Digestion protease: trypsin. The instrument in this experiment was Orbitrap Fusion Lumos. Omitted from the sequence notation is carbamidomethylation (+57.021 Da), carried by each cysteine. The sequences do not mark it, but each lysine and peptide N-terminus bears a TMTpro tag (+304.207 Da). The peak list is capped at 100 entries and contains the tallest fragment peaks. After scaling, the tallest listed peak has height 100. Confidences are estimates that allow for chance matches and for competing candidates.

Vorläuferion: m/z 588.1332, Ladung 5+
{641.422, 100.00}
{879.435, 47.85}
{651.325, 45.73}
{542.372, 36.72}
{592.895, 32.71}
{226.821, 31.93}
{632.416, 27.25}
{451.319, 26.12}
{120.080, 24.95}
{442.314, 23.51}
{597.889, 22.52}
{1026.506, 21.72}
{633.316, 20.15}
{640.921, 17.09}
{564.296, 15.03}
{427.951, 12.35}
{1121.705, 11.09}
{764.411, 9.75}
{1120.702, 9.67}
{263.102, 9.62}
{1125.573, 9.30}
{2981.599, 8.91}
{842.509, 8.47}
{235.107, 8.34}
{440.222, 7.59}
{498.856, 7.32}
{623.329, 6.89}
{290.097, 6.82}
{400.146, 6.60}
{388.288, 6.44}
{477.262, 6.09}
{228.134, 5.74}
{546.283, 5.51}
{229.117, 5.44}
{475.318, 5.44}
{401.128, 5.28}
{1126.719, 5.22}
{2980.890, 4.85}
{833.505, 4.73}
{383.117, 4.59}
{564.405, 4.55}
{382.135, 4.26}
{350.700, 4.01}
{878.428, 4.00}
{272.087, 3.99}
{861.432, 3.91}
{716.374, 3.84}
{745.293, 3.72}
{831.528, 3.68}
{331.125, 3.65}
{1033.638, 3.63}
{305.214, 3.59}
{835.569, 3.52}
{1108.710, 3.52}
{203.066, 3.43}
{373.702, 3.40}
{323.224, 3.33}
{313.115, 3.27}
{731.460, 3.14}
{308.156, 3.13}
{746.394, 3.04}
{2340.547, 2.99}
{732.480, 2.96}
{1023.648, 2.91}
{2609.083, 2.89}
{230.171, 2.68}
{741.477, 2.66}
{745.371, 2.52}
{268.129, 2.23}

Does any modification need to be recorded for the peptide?
No modifications to list.

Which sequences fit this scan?
1) DGSSIDFVQSDSLPTSLKK [very strong]

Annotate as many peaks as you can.
immonium F 120.080, int SD 203.066, int VQ 228.134, int ID 229.117, int DF-CO 235.107, int DF 263.102, int SDS-H2O 272.087, int SDS 290.097, cleaved tag 305.214, int QSD-H2O 313.115, int QSD 331.125, y6^3+ 427.951, y2^2+ 442.314, y1 451.319, b2 477.262, y3^2+ 498.856, y4^2+ 542.372, b3-H2O 546.283, b3 564.296, y5^2+ 592.895, a4 623.329, y6-H2O^2+ 632.416, b4-H2O 633.316, y6^2+ 641.422, b4 651.325, y8-H2O^2+ 732.480, y8^2+ 741.477, b5-H2O 746.394, b5 764.411, int PTSLK 831.528, y10-H2O^2+ 833.505, y10^2+ 842.509, b6-H2O 861.432, b6 879.435, b7 1026.506, b8 1125.573

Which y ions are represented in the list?
y1, y2, y3, y4, y5, y6, y8 and y10.

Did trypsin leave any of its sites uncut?
Number missed: 1, directly after K18.